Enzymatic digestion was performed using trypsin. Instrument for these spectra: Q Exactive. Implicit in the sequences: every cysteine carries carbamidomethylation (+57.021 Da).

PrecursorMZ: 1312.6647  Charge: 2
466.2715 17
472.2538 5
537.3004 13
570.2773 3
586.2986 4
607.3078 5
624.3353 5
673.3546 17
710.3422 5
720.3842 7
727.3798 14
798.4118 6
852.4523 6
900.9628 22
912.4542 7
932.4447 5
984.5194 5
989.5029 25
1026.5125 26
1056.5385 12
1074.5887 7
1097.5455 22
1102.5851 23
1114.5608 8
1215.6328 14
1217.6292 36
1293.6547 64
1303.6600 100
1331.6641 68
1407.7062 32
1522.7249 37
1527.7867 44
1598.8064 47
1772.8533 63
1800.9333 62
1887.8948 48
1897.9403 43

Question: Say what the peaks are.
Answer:
466.2715  y(4)
537.3004  y(5)
607.3078  b(6)-NH3
624.3353  b(6)
710.3422  y(6)-NH3
720.3842  b(7)-NH3
727.3798  y(6)
798.4118  y(7)
852.4523  b(8)
912.4542  y(8)
989.5029  b(9)
1026.5125  y(9)
1074.5887  a(10)
1097.5455  y(10)
1102.5851  b(10)
1114.5608  y(20)++
1217.6292  b(11)
1293.6547  y(12)
1303.6600  precursor-H2O++
1331.6641  b(12)
1407.7062  y(13)
1522.7249  y(14)
1527.7867  b(14)
1598.8064  b(15)
1772.8533  y(16)
1887.8948  y(17)
1897.9403  b(18)

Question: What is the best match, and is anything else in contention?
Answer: GPLENLLDHLDNPVANNAW(kyn)AFATK 90%

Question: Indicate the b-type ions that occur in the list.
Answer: b6, b8, b9, b10, b11, b12, b14, b15 and b18.

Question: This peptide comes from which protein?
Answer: Chlorophyll a-b binding protein 3, chloroplastic (LHCB3, Q9S7M0), residues 237 to 260.

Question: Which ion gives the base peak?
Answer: At m/z 1303.6600 the ion is precursor-H2O++, which denotes the whole peptide after loss of water.